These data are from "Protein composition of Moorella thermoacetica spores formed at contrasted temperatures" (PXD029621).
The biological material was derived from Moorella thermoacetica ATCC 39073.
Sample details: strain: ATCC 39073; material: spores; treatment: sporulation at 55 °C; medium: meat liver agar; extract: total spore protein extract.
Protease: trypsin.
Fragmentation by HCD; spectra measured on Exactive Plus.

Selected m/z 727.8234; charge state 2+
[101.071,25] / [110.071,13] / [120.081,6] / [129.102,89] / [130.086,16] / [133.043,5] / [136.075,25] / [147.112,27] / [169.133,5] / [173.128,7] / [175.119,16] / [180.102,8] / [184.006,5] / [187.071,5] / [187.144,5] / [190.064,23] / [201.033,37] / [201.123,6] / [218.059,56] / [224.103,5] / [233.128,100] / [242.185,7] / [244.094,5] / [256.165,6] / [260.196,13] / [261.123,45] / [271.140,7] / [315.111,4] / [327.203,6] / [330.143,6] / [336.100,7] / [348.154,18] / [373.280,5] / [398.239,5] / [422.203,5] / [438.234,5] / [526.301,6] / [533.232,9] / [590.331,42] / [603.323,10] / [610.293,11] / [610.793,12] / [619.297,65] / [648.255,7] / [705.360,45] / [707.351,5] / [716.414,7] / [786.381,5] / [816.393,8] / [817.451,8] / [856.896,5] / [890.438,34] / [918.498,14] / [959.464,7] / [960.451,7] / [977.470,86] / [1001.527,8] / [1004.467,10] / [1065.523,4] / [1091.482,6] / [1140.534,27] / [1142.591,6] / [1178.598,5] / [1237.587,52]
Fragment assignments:
m/z 147.112: y1
m/z 260.196: y2
m/z 373.280: y3
m/z 590.331: y5
m/z 705.360: y6
m/z 890.438: y8
m/z 977.470: y9
m/z 1140.534: y10
m/z 1237.587: y11
m/z 619.297: y11(2+)
m/z 218.059: b2
m/z 315.111: b3
m/z 129.102: y1-H2O
m/z 130.086: y1-NH3
m/z 242.185: y2-H2O
m/z 816.393: y7-NH3
m/z 959.464: y9-H2O
m/z 960.451: y9-NH3
m/z 610.293: y11-H2O(2+)
m/z 190.064: a2
m/z 233.128: internal PY-CO
m/z 244.094: internal QD
m/z 261.123: internal PY
m/z 330.143: internal PYS-H2O
m/z 348.154: internal PYS
m/z 533.232: internal PYSGQ
m/z 101.071: imm. Q
m/z 133.043: imm. C(cam)
m/z 136.075: imm. Y
m/z 610.793: y11-H2O(2+) isotope
Potential peptides:
1. GC(+57.02)PYSGQDGC(+57.02)LLK, confident
Chemical formula: C60H95N17O21S2 | Calculated monoisotopic mass: 1453.6330 Da | Share of listed intensity explained: 77% | Cleavages seen: 9 of 12 | Neutral mass: 1453.632 Da | Residues the ladder does not order: G1-C2, G6-Q7, G9-C10